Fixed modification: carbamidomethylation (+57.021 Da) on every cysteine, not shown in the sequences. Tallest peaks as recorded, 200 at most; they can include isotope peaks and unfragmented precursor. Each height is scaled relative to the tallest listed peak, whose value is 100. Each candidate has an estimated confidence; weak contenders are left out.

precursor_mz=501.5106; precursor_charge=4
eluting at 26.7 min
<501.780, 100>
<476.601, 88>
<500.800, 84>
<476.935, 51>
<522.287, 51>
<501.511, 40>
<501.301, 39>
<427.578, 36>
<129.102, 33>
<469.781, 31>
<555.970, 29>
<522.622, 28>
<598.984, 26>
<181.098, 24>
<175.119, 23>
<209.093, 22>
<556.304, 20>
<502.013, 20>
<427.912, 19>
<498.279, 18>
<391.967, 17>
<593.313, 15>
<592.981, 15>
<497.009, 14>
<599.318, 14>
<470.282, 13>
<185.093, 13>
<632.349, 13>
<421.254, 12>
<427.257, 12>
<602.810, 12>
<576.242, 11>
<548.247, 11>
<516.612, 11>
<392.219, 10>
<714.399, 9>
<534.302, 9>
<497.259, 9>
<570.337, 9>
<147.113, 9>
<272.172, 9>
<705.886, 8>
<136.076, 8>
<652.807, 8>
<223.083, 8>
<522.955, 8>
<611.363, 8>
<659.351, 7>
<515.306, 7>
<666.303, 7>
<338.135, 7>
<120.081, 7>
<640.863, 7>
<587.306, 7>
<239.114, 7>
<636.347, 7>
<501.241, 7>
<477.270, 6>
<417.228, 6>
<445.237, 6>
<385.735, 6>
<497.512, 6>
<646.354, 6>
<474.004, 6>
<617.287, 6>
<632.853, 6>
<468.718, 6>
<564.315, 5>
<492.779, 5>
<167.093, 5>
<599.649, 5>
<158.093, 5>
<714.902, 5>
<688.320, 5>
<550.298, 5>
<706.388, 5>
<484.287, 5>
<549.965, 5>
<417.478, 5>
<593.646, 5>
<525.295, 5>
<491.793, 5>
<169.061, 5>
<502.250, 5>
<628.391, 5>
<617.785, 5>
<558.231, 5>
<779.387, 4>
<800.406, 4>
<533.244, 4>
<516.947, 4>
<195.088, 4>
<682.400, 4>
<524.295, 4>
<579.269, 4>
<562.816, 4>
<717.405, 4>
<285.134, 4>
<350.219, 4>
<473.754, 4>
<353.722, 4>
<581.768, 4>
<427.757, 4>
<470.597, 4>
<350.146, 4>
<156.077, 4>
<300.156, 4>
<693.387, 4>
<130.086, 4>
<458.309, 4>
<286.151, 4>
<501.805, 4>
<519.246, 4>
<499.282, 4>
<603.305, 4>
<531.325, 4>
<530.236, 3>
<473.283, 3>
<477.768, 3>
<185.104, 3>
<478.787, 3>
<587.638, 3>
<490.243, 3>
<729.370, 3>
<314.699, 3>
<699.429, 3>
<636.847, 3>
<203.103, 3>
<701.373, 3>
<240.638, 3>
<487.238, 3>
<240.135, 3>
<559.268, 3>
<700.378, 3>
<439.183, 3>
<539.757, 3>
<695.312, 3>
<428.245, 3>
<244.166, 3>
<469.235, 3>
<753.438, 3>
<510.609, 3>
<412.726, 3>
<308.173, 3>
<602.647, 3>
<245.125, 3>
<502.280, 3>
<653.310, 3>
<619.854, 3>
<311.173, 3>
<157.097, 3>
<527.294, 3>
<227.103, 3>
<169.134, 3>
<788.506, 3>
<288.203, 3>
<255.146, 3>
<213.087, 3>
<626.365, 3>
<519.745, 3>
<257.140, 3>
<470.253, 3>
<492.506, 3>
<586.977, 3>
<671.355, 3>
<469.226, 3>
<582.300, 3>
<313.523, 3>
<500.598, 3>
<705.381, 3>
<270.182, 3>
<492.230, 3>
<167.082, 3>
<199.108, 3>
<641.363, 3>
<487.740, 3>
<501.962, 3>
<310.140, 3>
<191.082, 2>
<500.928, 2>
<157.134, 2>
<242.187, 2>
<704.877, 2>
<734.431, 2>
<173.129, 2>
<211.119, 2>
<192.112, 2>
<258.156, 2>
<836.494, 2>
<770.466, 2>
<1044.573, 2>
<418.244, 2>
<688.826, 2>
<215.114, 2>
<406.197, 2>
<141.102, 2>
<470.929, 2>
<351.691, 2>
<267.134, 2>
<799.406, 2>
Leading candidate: (pyro)-QPETHFGREPAAAISRPR [confident]
PTMs: cyclisation to pyroglutamate on the N-terminus
Molecular formula: C87H135N29O26
Bonds covered: 15 of 17
Protein match: Drebrin-like protein (DBNL, Q9UJU6)
Neutral mass: 2002.013 Da
Explained peaks:
m/z 476.601: y(13)^3
m/z 476.935: y(13)^3 M+1
m/z 522.287: y(14)^3
m/z 501.511: precursor^4
m/z 427.578: y(12)^3
m/z 469.781: y(9)^2
m/z 555.970: y(15)^3
m/z 522.622: y(14)^3 M+1
m/z 598.984: y(16)^3
m/z 181.098: a(2)
m/z 175.119: y(1)
m/z 209.093: b(2)
m/z 556.304: y(15)^3 M+1
m/z 427.912: y(12)^3 M+1
m/z 498.279: y(4)-17
m/z 497.009: precursor-18^4
m/z 599.318: y(16)^3 M+1
m/z 470.282: y(9)^2 M+1
m/z 632.349: y(12)-17^2
m/z 421.254: y(8)^2
m/z 576.242: b(5)
m/z 548.247: a(5)
m/z 714.399: y(13)^2
m/z 534.302: y(10)^2
m/z 497.259: precursor-17^4
m/z 272.172: y(2)
m/z 705.886: y(13)-17^2
m/z 652.807: b(12)^2
m/z 522.955: y(14)^3 M+2
m/z 611.363: y(5)-17
m/z 515.306: y(4)
m/z 338.135: b(3)
m/z 120.081: imm(F)
m/z 640.863: y(12)^2
m/z 239.114: internal-TH
m/z 477.270: y(13)^3 M+2
m/z 417.228: y(15)^4
m/z 385.735: y(7)^2
m/z 497.512: precursor-17^4 M+1
m/z 474.004: y(17)^4 M+1
m/z 617.287: b(11)^2
m/z 632.853: y(12)-17^2 M+1
m/z 468.718: b(8)^2
m/z 599.649: y(16)^3 M+2
m/z 158.093: y(1)-17
m/z 714.902: y(13)^2 M+1
m/z 688.320: b(13)^2
m/z 706.388: y(13)-17^2 M+1
m/z 417.478: y(15)^4 M+1
m/z 525.295: y(10)-18^2
m/z 628.391: y(5)
m/z 617.785: b(11)^2 M+1
m/z 558.231: b(5)-18
m/z 533.244: b(9)^2
m/z 682.400: y(6)-17
m/z 285.134: internal-HF
m/z 350.219: y(6)^2
m/z 473.754: y(17)^4
m/z 581.768: b(10)^2
m/z 286.151: internal-RE
m/z 499.282: y(4)-17 M+1
m/z 490.243: internal-FGRE
m/z 314.699: y(5)^2
m/z 699.429: y(6)
m/z 240.135: internal-PAA
m/z 439.183: b(4)
m/z 428.245: y(12)^3 M+2
m/z 753.438: y(7)-17
m/z 653.310: b(12)^2 M+1
m/z 311.173: internal-PAAA
m/z 227.103: internal-PE
m/z 255.146: y(2)-17
m/z 257.140: internal-HF-28
m/z 313.523: y(9)^3
m/z 199.108: internal-PE-28
m/z 641.363: y(12)^2 M+1
m/z 310.140: a(3)
m/z 191.082: b(2)-18
m/z 211.119: internal-TH-28
m/z 258.156: y(4)^2
m/z 770.466: y(7)
m/z 688.826: b(13)^2 M+1

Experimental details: The sample was sourced from Homo sapiens. The sample: clinical group: histologically normal; time: adult; material: natural killer cells; extract: basic reversed-phase peptide fractionation; method: basic reversed-phase fractionation, LTQ Orbitrap Elite; fraction: 28. Fragmentation: HCD.